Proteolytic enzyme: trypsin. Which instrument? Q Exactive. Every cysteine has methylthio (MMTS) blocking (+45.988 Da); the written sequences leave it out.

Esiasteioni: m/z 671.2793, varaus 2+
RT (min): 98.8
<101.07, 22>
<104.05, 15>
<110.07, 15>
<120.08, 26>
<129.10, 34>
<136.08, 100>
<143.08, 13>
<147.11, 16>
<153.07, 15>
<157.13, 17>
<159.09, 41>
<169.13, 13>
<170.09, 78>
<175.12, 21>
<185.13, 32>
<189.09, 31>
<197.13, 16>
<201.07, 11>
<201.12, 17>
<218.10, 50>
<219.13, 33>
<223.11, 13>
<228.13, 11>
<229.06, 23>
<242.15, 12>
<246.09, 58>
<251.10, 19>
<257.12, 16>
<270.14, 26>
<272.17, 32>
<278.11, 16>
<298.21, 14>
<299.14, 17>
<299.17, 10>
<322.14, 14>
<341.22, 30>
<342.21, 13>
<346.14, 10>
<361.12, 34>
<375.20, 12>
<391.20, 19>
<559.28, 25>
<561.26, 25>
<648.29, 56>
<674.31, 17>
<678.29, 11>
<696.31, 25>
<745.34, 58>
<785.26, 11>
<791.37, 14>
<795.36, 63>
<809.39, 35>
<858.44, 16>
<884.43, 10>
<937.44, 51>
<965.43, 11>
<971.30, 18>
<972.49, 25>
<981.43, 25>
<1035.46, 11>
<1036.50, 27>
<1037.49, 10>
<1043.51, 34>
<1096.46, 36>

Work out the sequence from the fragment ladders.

The precursor is at m/z 671.2793, its charge is 2+, and its neutral mass is 1340.544 Da.

We read the y series from the C-terminus, starting from water plus a proton (19.018):
y1 147.11: +128.09 = K
y3 375.20: +228.09 = maybe M + P, or N + N; order not shown
y ion 561.26: +186.06 = maybe W, or A + D, or E + G; order not shown
y ion 648.29: +87.03 = S
y ion 795.36: +147.07 = F
y ion 981.43: +186.07 = W
y ion 1096.46: +115.03 = D
Subtracting the last y ion from MH+: 245.09 = maybe M + N; order not shown

b ladder from the N-terminus, baseline proton = 1.007:
b2 246.09: +245.08 = maybe M + N; order not shown
b3 361.12: +115.03 = D

That gives <245.08>DWFS<186.06><228.09>K; these steps do not settle the rest.

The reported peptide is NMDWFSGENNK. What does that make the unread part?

Gap 245.08 -> NM (245.083)
Gap 186.06 -> GE (186.064)
Gap 228.09 -> NN (228.086)
Peptide mass: 1340.546 Da (calculated).

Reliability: 99%
Matched peaks:
- y1, 147.11
- y3, 375.20
- y5, 561.26
- y6, 648.29
- y7, 795.36
- y8, 981.43
- y9, 1096.46
- b2, 246.09
- b3, 361.12
- y1-H2O, 129.10
- b2-NH3, 229.06
- a2, 218.10
- immonium M, 104.05
- immonium F, 120.08
- immonium W, 159.09